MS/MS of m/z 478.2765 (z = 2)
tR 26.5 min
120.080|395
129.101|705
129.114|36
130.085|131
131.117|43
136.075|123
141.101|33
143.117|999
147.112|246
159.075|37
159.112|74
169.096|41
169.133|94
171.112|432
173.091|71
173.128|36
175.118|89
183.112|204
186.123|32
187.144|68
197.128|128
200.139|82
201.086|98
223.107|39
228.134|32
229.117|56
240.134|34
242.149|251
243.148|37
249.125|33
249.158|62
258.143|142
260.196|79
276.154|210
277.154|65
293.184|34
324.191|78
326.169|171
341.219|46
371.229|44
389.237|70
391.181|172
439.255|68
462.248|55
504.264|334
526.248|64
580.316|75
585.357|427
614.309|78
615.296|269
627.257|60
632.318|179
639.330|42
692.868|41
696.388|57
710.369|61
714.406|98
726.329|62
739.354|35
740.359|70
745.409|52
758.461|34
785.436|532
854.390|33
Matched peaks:
129.101: y1-H2O+
130.085: y1-NH3+
143.117: a2+
147.112: y1+
171.112: b2+
242.149: b3+
260.196: y2+
293.184: y5++
326.169: int. EPV
371.229: y3-H2O+
389.237: y3+
439.255: int. PVEL
585.357: y5+
696.388: y6-H2O+
714.406: y6+
785.436: y7+
Assignment: AVAEPVELK, probability 99%
Molecular formula: C43H74N10O14
Taxon: Caenorhabditis elegans
Precursor neutral mass: 954.538 Da
Residues whose order the peaks leave open: A1-V2, P5-V6

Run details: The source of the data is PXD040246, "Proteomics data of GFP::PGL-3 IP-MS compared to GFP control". The sample derives from Caenorhabditis elegans. Proteolysis: trypsin. For these measurements the instrument was Orbitrap Exploris 480 and fragmentation was done by HCD.